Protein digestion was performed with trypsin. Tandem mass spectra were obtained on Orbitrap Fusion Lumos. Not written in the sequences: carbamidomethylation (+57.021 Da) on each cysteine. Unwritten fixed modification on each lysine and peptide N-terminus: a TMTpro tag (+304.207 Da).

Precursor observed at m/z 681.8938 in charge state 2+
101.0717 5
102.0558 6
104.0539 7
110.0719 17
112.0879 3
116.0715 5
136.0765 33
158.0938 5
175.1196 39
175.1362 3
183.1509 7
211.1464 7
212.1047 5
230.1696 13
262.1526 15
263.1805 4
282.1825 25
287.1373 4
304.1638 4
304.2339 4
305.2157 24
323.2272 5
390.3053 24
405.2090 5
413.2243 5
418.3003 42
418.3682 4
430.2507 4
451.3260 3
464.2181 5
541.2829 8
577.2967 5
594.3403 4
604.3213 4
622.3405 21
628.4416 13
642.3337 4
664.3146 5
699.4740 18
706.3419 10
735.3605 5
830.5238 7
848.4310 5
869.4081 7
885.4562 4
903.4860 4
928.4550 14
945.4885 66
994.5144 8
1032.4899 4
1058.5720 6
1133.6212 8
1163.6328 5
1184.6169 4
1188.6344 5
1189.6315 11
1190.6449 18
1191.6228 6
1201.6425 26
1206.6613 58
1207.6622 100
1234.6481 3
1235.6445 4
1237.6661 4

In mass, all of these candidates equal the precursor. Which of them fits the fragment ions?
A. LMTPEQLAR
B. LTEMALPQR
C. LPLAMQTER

It's C: LPLAMQTER.

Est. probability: 99%
Peaks accounted for:
175.1196,y1
304.1638,y2
405.2090,y3
664.3146,y5
735.3605,y6
848.4310,y7
945.4885,y8
418.3003,b1
628.4416,b3
699.4740,b4
830.5238,b5
158.0938,y1-NH3
287.1373,y2-NH3
928.4550,y8-NH3
390.3053,a1
282.1825,int(PLA)
413.2243,int(PLAM)
541.2829,int(PLAMQ)
642.3337,int(PLAMQT)
101.0717,imm. Q
102.0558,imm. E
104.0539,imm. M
112.0879,imm. R-NH3
305.2157,cleaved tag